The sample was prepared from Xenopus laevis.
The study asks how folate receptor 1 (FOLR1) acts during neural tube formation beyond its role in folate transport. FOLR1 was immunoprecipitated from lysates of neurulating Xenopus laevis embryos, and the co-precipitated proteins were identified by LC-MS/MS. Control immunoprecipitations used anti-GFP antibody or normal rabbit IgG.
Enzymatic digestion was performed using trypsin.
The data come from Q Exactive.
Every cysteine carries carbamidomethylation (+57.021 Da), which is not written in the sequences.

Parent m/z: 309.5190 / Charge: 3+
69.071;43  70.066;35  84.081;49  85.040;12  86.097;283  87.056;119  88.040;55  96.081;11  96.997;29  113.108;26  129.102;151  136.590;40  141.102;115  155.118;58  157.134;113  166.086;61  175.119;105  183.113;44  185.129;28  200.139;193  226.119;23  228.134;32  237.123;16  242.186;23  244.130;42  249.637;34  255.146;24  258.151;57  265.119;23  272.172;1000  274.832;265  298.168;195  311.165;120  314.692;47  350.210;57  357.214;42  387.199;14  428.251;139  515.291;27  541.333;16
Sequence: NIAIKDPR
P(correct): 0.99
Monoisotopic mass: 925.5345 Da
Intensity explained: 68%
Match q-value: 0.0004
Observed mass: 925.535 Da
Stretches of unproven order: N1-I2
Explained peaks: 175.12 y1, 272.17 y2, 136.59 y2(2+), 387.20 y3, 515.29 y4, 258.15 y4(2+), 314.69 y5(2+), 350.21 y6(2+), 228.13 b2, 255.15 y2-NH3, 249.64 y4-NH3(2+), 87.06 a1, 200.14 a2, 157.13 int. IA-CO, 185.13 int. IA, 242.19 int. IK, 244.13 int. KD, 357.21 int. IKD, 428.25 int. AIKD, 70.07 imm P, 84.08 imm K-NH3, 86.10 imm L/I, 88.04 imm D